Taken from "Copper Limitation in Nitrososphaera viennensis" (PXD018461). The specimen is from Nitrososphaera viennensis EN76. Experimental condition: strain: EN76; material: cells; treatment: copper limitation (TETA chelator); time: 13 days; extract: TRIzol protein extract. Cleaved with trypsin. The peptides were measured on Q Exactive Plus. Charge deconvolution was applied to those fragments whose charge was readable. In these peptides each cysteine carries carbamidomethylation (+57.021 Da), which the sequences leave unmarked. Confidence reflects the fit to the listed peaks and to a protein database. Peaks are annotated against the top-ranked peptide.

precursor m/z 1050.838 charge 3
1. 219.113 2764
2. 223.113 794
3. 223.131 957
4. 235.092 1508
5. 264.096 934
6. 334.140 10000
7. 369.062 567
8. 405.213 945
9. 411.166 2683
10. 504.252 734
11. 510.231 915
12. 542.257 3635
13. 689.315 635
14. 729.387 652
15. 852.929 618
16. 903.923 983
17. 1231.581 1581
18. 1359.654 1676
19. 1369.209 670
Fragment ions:
235.092  y2 +SE
542.257  y5 +HGI
689.315  y6 +F
1231.581  y10
1359.654  y24^2
219.113  b2 +AF
334.140  b3 +D
504.252  b5 +VA
903.923  b17^2
Candidate: AFDVALDSMRDDGTLQAINNKWFHGISE (confidence 0.90)
Calculated mass: 3149.4876 Da
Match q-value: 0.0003
Taxon: Nitrososphaera viennensis
Measured neutral mass: 3149.492 Da
Order not shown by the fragments: A1-F2, L6-A17, N19-W22, H24-I26, S27-E28